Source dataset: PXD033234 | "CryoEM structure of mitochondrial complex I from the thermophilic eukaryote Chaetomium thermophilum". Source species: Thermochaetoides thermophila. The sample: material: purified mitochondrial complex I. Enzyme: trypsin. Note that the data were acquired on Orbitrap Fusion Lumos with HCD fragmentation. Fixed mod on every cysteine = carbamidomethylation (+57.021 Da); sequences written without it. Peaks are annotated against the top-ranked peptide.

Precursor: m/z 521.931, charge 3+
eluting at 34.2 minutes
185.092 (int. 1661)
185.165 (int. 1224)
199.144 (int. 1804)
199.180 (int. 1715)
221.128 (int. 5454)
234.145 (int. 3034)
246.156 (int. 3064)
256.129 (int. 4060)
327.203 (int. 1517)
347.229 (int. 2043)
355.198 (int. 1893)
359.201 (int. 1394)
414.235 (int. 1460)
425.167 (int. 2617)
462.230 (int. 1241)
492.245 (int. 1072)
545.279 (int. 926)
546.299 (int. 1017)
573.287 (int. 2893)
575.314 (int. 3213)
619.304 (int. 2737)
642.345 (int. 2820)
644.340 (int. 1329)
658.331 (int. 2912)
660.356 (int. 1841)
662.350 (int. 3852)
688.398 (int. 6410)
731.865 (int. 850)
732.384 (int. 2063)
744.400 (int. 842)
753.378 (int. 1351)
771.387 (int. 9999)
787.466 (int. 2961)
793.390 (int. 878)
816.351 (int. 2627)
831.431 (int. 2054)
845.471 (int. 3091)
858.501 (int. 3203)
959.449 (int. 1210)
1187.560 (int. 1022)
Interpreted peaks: 234.15 -> y2 | 347.23 -> y3 | 660.36 -> y6 | 771.39 -> y7 | 959.45 -> y9 | 1187.56 -> y11 | 658.33 -> y12^2+ | 731.87 -> y13^2+ | 492.25 -> b4 | 662.35 -> b6 | 793.39 -> b7 | 642.35 -> y6-H2O | 753.38 -> y7-H2O | 644.34 -> b6-H2O | 221.13 -> a2 | 414.24 -> int. KDLG | 425.17 -> int. E[Dehydrated]PTD
Proposed sequence: TFKDLGME[Dehydrated]PTDISK, probability 75% / TFKDLGMEPT[Dehydrated]DISK, probability 10% / TFKDLGMEPTD[Dehydrated]ISK, probability 5%
The fragments leave the site open.
From protein: NADH dehydrogenase (Ubiquinone)-like protein (CTHT_0048740, G0SB35) | Position in protein: 317-330 | Taxon: Chaetomium thermophilum | Precursor neutral mass: 1562.771 Da